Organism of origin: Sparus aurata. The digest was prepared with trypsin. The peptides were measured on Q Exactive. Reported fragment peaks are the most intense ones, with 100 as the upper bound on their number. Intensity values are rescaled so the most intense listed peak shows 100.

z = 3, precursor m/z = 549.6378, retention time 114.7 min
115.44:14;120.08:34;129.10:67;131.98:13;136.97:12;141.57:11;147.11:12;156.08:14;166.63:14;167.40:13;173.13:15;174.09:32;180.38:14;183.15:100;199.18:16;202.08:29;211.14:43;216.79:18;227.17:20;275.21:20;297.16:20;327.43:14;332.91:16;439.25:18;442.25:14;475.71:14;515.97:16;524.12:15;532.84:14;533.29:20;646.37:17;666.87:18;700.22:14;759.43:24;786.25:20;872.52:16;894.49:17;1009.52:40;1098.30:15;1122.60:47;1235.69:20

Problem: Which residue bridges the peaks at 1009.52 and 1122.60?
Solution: The interval measures 113.08 and matches leucine or isoleucine (L/I), residue mass 113.08.

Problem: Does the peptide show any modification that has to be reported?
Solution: No, nothing to report.

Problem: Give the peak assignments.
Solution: 147.11 -> y(1) +K | 275.21 -> y(2) +K | 533.29 -> y(4) +EE | 646.37 -> y(5) +I | 894.49 -> y(7) +TF | 1009.52 -> y(8) +D | 1122.60 -> y(9) +L | 1235.69 -> y(10) +L | 666.87 -> y(11)²⁺ +P | 202.08 -> b(2) +NS | 129.10 -> y(1)-H2O | 297.16 -> b(3)-H2O | 174.09 -> a(2) | 439.25 -> internal PLLD | 120.08 -> imm. F

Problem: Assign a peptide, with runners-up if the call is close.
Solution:
  NSLPLLDTFIEEKK	high, 99%

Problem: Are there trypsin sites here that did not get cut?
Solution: Missed cleavages: 1; C-terminal to K13.

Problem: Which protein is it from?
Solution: Zgc:136439 (zgc:136439, A0A671V241), residues 202 to 215.

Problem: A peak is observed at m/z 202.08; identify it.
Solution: The m/z 202.08 peak is b(2), meaning the first 2 residues (NS), charge 1+.

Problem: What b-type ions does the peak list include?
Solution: b2.